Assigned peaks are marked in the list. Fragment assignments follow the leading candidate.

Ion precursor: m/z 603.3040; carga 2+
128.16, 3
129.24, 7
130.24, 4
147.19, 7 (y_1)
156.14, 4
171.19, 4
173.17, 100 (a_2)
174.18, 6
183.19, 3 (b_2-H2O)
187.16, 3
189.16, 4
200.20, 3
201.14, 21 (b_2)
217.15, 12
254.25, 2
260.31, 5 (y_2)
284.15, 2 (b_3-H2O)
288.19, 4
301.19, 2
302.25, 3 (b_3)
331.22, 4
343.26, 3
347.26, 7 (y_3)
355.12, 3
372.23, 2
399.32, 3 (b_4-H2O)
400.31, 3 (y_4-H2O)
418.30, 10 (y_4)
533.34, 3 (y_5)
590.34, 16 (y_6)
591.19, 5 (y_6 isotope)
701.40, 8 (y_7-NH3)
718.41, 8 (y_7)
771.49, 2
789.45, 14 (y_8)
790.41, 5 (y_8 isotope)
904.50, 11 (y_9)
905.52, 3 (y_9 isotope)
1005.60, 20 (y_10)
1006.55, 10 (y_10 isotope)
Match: SITDAQGDASLK
Match probability: 0.99
Alternative assignments: n/a
Elemental formula: C49H84N14O21
Bonds covered: 10 of 11
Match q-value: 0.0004
Protein: Apolipophorins (LOC408961, A0A7M7SQ18)
Protein positions: 60-71
Protein's organism: Apis mellifera
Cleavage: one end was not made by the enzyme
Order not shown by the fragments: S1-I2

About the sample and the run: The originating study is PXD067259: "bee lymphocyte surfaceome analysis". Sample: Apis mellifera. Sample details: material: hemocytes; extract: cell-surface tryptic shaving peptides. The enzyme used for digestion was trypsin. Note that the data were acquired on Orbitrap Exploris 240 with HCD fragmentation. Fragments were measured at unit resolution, so match them within 0.5 m/z.